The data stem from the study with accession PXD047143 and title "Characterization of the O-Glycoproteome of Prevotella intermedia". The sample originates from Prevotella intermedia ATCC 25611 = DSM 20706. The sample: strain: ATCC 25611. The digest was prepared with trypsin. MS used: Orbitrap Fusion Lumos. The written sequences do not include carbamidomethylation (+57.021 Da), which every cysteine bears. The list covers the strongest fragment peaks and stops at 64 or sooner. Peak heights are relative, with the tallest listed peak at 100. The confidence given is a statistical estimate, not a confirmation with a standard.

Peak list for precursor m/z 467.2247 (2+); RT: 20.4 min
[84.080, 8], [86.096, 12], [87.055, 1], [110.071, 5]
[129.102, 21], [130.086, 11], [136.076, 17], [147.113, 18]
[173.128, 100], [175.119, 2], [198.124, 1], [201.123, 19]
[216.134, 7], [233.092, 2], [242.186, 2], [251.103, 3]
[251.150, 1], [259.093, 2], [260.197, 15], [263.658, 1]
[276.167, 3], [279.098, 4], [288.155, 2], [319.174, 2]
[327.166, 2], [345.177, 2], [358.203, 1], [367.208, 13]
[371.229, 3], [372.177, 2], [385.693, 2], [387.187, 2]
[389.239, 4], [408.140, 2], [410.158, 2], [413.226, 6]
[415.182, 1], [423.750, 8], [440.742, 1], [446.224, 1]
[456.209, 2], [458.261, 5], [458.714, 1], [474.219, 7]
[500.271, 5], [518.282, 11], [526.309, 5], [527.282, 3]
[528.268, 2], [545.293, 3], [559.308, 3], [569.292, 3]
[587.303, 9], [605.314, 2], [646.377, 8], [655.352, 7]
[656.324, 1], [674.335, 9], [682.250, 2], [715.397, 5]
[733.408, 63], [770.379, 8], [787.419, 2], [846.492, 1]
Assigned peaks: 175.119 y1+ +R, 276.167 y2+ +T, 413.226 y3+ +H, 526.309 y4+ +L, 263.658 y4++, 655.352 y5+ +E, 770.379 y6+ +D, 385.693 y6++, 279.098 b2+ +YD, 408.140 b3+ +E, 319.174 y5-H2O++, 251.103 a2+, 458.714 prec-NH3++, 86.096 imm(L/I), 110.071 imm(H), 136.076 imm(Y)
Leading candidate: YDELHTR, confident, 99%
Chemical formula: C40H60N12O14
Precursor error: -0.4 ppm
Matched intensity: 17%
Protein: Glycine--tRNA ligase (glyQS, A0A2G8IB27)
Location: 150-156
Protein's organism: Prevotella intermedia
Observed mass: 932.435 Da
Order taken from the database: none
Probably mixed in: SLSKEELK (2+), giving 147.113 y1+, 201.123 b2+, 260.197 y2+, 288.155 b3+, 389.239 y3+, 518.282 y4+, 545.293 b5+, 646.377 y5+, 674.335 b6+, 733.408 y6+, 787.419 b7+, 846.492 y7+